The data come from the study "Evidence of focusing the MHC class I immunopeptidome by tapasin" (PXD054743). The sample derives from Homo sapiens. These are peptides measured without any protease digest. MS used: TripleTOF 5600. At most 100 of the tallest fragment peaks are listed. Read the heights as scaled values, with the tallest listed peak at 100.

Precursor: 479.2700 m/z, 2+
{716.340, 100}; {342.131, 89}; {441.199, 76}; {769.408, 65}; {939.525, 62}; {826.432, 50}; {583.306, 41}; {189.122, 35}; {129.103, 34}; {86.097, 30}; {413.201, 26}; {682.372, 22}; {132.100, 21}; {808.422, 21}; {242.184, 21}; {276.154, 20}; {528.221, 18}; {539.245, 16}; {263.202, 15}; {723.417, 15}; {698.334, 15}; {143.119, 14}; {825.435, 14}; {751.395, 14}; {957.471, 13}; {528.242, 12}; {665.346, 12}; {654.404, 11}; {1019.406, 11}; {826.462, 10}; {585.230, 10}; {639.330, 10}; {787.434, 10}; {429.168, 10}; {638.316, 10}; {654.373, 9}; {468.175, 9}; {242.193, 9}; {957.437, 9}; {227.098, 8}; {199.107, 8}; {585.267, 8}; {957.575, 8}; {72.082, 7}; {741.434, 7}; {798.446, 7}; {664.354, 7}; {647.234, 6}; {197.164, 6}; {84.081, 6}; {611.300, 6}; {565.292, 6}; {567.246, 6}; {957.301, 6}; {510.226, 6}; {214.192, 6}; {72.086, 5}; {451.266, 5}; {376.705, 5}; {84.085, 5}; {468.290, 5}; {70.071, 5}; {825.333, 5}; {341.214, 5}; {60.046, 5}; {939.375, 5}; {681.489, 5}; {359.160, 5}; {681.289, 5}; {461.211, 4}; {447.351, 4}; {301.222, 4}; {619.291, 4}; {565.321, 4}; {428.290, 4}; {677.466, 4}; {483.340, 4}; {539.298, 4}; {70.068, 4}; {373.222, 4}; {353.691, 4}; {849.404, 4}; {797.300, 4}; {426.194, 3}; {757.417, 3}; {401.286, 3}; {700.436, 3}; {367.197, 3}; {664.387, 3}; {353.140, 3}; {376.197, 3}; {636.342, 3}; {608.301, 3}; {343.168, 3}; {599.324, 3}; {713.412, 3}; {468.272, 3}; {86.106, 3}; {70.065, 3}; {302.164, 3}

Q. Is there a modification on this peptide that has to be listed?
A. No reportable modification.

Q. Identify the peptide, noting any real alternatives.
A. KIPEDVSGL
Reliability: secure

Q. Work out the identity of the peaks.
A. 716.340 [y7], 441.199 [internal PEDV], 769.408 [b7], 826.432 [b8], 583.306 [b5], 189.122 [y2], 86.097 [imm L/I], 682.372 [b6], 132.100 [y1], 808.422 [b8-H2O], 242.184 [b2], 276.154 [y3], 698.334 [y7-H2O], 751.395 [b7-H2O], 665.346 [b6-NH3], 72.082 [imm V], 664.354 [b6-H2O], 84.081 [imm K-NH3], 565.292 [b5-H2O], 214.192 [a2], 468.290 [b4], 619.291 [y6], 376.197 [b7-H2O(2+)], 70.065 [imm P]

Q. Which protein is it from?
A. Leucine-rich repeat protein SHOC-2 (SHOC2, Q9UQ13), residues 416 to 424.

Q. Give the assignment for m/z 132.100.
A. m/z 132.100 is assigned as y1, that is, the last residue (L), charge 1+.

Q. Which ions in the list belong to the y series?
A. y1, y2, y3, y6 and y7.